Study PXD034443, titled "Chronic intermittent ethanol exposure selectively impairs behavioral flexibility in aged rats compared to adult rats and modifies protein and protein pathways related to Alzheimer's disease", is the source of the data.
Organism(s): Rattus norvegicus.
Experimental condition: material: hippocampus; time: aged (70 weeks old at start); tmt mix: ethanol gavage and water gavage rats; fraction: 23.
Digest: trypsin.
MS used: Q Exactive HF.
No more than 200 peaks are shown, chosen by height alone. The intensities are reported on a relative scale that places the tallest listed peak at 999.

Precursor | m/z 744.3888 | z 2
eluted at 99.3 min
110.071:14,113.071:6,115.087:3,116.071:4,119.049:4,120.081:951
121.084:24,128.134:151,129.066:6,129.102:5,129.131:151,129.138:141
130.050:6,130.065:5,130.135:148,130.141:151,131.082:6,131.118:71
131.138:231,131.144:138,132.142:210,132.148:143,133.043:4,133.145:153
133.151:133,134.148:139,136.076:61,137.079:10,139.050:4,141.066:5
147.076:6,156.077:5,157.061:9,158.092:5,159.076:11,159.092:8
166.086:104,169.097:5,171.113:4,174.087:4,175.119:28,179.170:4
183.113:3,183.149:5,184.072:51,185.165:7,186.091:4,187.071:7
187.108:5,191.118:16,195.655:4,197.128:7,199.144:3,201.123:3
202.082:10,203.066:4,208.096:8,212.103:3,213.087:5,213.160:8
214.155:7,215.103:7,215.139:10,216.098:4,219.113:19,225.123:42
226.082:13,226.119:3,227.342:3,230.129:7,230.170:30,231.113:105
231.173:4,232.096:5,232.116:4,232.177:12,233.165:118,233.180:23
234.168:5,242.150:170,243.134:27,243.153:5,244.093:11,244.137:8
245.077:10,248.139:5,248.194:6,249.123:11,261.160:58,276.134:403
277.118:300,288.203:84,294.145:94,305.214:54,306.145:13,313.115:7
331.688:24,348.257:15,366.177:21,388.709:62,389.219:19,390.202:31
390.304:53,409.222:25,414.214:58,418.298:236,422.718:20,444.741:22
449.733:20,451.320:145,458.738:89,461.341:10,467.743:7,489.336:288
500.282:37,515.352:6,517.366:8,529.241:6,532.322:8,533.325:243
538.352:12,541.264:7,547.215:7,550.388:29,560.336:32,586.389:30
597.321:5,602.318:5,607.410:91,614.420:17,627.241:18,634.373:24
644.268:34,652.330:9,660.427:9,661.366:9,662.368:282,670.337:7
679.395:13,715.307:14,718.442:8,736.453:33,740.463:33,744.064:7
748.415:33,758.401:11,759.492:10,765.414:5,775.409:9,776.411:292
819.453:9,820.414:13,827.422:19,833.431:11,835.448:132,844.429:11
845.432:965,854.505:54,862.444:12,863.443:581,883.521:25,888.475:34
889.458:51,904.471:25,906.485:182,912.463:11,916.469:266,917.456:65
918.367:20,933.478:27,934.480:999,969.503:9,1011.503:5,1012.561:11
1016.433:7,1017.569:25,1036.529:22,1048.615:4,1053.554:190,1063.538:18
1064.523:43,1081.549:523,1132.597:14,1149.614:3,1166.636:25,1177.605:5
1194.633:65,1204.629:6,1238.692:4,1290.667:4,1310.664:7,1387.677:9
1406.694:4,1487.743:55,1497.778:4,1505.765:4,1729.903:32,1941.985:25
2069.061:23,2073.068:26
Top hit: [+304.2071]-LDENSAFLQF
Estimated probability: 0.99
Calculated mass: 1486.7628 Da
Explained intensity: 78%
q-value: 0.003
Observed mass: 1486.763 Da
Order not shown by the fragments: none
What each peak is: b6 934.480, b5-H2O 845.432, immonium F 120.081, b5 863.443, b7 1081.549, y2-H2O 276.134, y2-NH3 277.118, b4 776.411, b3 662.368, b6-H2O 916.469, b2 533.325, b1 418.298, tag reporter 131.138, tag reporter 132.142, a7 1053.554, a6 906.485, int. LQ 242.150, tag reporter 133.145, tag reporter 130.141, tag reporter 129.131, tag reporter 128.134, tag reporter 130.135, tag reporter 132.148, tag reporter 129.138, tag reporter 134.148, tag reporter 131.144, tag reporter 133.151, a5 835.448, int. FL-CO 233.165, y1 166.086, y2 294.145, b6-NH3 917.456, b8 1194.633, int. FL 261.160, whole tag 305.214, a1 390.304, int. NS-H2O 184.072, b7-NH3 1064.523, a4 748.415, y3-NH3 390.202, a8 1166.636, a3 634.373, immonium F M+1 121.084, int. AF 219.113, y3-H2O 389.219, b7-H2O 1063.538, int. AF-CO 191.118, int. SAF 306.145, int. EN-H2O 226.082, int. EN 244.093, b4-H2O 758.401, int. SA 159.076, int. DE 245.077, int. NS 202.082, int. LQ-CO 214.155, int. SA-CO 131.082, int. LQ M+1 243.153, int. SA-H2O 141.066, int. FL-CO M+1 234.168, b8-NH3 1177.605, int. NS-CO 174.087, int. EN-CO 216.098